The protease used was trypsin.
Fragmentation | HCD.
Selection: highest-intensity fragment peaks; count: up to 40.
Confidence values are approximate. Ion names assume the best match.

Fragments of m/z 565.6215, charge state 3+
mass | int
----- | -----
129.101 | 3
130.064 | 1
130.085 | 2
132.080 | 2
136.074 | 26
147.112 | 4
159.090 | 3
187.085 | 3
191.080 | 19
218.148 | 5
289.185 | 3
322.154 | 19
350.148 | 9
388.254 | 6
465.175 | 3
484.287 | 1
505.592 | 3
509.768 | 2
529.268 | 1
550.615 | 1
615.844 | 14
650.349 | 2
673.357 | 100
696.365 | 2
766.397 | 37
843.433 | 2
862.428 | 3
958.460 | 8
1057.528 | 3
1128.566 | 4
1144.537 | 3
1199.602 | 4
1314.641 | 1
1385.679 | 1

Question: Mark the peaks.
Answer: 129.101 [y(1)-H2O] | 130.085 [y(1)-NH3] | 136.074 [immonium Y] | 147.112 [y(1)] | 159.090 [immonium W] | 218.148 [y(2)] | 289.185 [y(3)] | 322.154 [a(2)] | 350.148 [b(2)] | 388.254 [y(4)] | 465.175 [b(3)] | 484.287 [int. DVLR] | 509.768 [y(9)++] | 615.844 [y(11)++] | 650.349 [y(6)] | 673.357 [y(12)++] | 766.397 [y(13)++] | 862.428 [y(8)]

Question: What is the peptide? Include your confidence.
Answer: YWDVLRPDFDVAAK, 99%

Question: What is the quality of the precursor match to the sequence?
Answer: m/z (calc) = 565.6227; error = -2.2 ppm.